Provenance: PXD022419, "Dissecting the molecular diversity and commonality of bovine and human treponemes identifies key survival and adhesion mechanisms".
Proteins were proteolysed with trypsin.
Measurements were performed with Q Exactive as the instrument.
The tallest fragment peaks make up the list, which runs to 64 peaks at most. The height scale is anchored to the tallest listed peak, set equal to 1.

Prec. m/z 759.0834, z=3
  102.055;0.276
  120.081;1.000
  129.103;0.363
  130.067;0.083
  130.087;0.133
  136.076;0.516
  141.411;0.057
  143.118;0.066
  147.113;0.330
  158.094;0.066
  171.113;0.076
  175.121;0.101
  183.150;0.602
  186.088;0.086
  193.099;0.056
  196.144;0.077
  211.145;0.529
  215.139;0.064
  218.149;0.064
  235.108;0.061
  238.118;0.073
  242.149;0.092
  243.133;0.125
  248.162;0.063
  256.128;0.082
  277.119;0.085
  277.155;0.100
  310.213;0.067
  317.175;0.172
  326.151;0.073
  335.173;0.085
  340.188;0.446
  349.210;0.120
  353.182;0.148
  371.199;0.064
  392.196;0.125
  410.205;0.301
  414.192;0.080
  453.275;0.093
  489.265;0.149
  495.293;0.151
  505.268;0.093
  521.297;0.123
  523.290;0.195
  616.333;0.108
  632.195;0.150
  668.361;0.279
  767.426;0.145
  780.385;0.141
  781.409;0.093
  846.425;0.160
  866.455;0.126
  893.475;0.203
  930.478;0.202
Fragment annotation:
102.06: imm. E
120.08: imm. F
129.10: y1-H2O
130.09: y1-NH3
136.08: imm. Y
147.11: y1
238.12: internal GPT-H2O
242.15: b2
248.16: y2
256.13: internal GPT
340.19: internal LEP
349.21: y3
353.18: b3-H2O
371.20: b3
410.21: internal YVF
453.28: internal IPLE
505.27: internal EIYV
521.30: y5
523.29: internal IYVF
616.33: internal PLEIY
668.36: y6
767.43: y7
780.39: b8
893.48: b9
930.48: y8
Proposed peptides:
1. QLEPGPTGIPLEIYVFTATTK, confident, 99%
Modified residues: none; Elemental formula: C106H167N23O32; Monoisotopic mass: 2274.2148 Da; Mass error: +6.0 ppm; Intensity explained: 60%; Cleavages seen: 11 of 20; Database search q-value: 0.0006; Neutral mass: 2274.228 Da; Order not fixed by the main ion series: Q1-L2, P4-G8, P10-I13, T17-A18